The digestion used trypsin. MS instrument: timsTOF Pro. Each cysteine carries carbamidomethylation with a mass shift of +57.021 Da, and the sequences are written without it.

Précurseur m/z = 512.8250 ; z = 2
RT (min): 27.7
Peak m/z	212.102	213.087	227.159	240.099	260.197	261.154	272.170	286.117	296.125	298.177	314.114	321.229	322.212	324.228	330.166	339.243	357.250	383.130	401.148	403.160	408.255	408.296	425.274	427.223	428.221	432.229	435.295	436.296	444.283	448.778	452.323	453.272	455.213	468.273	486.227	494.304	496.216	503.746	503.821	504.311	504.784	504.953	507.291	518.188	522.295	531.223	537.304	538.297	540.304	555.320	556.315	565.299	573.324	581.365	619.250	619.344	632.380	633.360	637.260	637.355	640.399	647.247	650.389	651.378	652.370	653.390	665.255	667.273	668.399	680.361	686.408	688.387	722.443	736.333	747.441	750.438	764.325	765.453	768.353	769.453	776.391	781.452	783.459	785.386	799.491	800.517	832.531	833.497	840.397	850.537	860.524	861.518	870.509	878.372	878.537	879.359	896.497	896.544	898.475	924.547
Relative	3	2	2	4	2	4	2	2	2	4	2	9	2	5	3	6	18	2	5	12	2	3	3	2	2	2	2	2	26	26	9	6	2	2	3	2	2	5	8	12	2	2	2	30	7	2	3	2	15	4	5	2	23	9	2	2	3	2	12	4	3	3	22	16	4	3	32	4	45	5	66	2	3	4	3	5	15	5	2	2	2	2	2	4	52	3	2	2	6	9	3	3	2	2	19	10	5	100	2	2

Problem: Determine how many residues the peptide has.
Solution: Residues: 9.

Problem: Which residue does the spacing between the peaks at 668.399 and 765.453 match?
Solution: Subtraction gives 97.054, which matches the residue mass of proline (P) (97.053).

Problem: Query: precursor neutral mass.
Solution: By the relation M = (m/z − 1.00728) × 2, M is 1023.635 Da.

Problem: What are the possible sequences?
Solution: KPIIESPLK
Est. probability: 0.99

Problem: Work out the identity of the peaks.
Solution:
y2 260.197
y3 357.250
y4 444.283
y5 573.324
y6 686.408
y7 799.491
y8 896.544
y8^2+ 448.778
b3 339.243
b4 452.323
b5 581.365
b6 668.399
b7 765.453
b8 878.537
y5-H2O 555.320
b3-H2O 321.229
b3-NH3 322.212
b4-NH3 435.295
b6-H2O 650.389
b6-NH3 651.378
b7-H2O 747.441
b8-H2O 860.524
a6 640.399
a8 850.537
precursor-H2O^2+ 503.821
precursor-NH3^2+ 504.311
internal SPL 298.177
internal PII 324.228
internal IES 330.166
internal PIIE 453.272
internal PIIES 540.304
internal PIIESP 637.355

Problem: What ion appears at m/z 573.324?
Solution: The signal at m/z 573.324 is annotated y5: the last 5 residues (ESPLK), charge 1+.

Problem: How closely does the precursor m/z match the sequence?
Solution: Theoretical m/z 512.8237; mass error +2.5 ppm.